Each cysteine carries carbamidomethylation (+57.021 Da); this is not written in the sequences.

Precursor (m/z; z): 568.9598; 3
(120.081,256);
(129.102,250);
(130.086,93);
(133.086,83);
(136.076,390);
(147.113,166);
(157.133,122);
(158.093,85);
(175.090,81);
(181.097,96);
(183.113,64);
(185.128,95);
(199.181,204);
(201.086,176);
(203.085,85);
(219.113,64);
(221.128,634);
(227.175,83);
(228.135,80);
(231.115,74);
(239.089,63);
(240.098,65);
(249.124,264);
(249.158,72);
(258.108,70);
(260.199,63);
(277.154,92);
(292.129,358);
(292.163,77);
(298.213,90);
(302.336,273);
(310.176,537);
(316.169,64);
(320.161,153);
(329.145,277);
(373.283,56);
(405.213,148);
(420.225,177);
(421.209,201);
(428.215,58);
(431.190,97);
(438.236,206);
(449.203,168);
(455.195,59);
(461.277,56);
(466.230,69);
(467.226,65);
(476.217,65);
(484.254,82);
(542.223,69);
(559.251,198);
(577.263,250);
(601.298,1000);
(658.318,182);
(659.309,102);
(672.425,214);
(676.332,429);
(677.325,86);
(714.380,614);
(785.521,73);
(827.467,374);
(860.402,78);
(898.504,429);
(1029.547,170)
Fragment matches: 147.113 y1, 310.176 y2, 438.236 y3, 601.298 y4, 714.380 y5, 827.467 y6, 898.504 y7, 1029.547 y8, 249.124 b2, 320.161 b3, 449.203 b4, 577.263 b5, 676.332 b6, 129.102 y1-H2O, 130.086 y1-NH3, 420.225 y3-H2O, 421.209 y3-NH3, 231.115 b2-H2O, 431.190 b4-H2O, 559.251 b5-H2O, 658.318 b6-H2O, 659.309 b6-NH3, 860.402 b8-H2O, 221.128 a2, 292.163 a3, 157.133 internal-AL-CO, 175.090 internal-MA-CO, 185.128 internal-AL, 199.181 internal-LI-CO, 201.086 internal-AE, 203.085 internal-MA, 219.113 internal-FA, 227.175 internal-LI, 228.135 internal-QV, 240.098 internal-EQ-H2O, 249.158 internal-IY-CO, 258.108 internal-EQ, 277.154 internal-IY, 292.129 internal-YQ, 298.213 internal-ALI, 316.169 internal-MAL, 329.145 internal-AEQ, 405.213 internal-IYQ, 428.215 internal-AEQV, 455.195 internal-YQY, 461.277 internal-ALIY, 476.217 internal-FAEQ, 120.081 immonium F, 136.076 immonium Y
Match: TFAEQVMALIYQYK
P(correct): 0.99
Mods: none; Elemental formula: C80H121N17O22S; Calculated mass: 1703.8593 Da; Protein match: Median body protein / Chromosome segregation protein SMC (QR46_1201, A0A132NXI7); Protein's organism: Giardia duodenalis; Observed mass: 1703.858 Da; Order taken from the database: T1-F2

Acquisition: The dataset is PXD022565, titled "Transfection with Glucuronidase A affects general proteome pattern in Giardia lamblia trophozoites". The specimen is from Giardia duodenalis assemblage B. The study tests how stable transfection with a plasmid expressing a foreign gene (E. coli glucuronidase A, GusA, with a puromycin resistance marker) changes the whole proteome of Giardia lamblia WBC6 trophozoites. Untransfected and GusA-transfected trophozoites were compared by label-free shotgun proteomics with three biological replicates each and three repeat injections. Conditions of this sample: strain: WBC6; material: trophozoites; genotype: wild type (untransfected); medium: modified TYI-S-33. Cleavage enzyme: trypsin. Precursors were fragmented using HCD; instrument: Q Exactive HF.